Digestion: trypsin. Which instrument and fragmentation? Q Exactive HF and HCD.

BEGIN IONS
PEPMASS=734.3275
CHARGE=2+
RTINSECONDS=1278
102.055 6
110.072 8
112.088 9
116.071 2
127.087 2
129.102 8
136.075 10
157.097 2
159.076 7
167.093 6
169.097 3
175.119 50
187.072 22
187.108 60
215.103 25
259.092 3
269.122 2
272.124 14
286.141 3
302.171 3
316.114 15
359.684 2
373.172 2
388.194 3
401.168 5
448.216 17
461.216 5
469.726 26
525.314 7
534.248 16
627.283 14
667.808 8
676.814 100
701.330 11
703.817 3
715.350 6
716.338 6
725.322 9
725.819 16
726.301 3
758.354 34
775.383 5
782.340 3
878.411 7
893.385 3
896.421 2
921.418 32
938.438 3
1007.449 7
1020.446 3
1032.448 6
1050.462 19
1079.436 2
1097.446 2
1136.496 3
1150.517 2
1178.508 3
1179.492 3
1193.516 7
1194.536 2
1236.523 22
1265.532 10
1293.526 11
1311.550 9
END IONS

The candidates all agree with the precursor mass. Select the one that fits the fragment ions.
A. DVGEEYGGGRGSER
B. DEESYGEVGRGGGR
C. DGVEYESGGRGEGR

A: DVGEEYGGGRGSER. Matched b and y ion counts: 15 for A, 5 for B and 10 for C.

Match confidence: 99%
Fragment assignments: 175.119 (y1+) | 448.216 (y4+) | 359.684 (y7++) | 775.383 (y8+) | 388.194 (y8++) | 938.438 (y9+) | 469.726 (y9++) | 534.248 (y10++) | 627.283 (y12++) | 676.814 (y13++) | 215.103 (b2+) | 272.124 (b3+) | 401.168 (b4+) | 1020.446 (b10+) | 1293.526 (b13+) | 701.330 (y7-NH3+) | 758.354 (y8-NH3+) | 921.418 (y9-NH3+) | 461.216 (y9-NH3++) | 1050.462 (y10-NH3+) | 1178.508 (y11-H2O+) | 1179.492 (y11-NH3+) | 1236.523 (y12-NH3+) | 667.808 (y13-H2O++) | 187.108 (a2+) | 373.172 (a4+) | 725.322 (prec-H2O++) | 725.819 (prec-NH3++) | 129.102 (int(VG-CO)) | 157.097 (int(VG)) | 159.076 (int(GE-CO)) | 187.072 (int(GE)) | 259.092 (int(EE)) | 286.141 (int(VGE)) | 316.114 (int(GEE)) | 102.055 (imm. E) | 112.088 (imm. R-NH3) | 136.075 (imm. Y)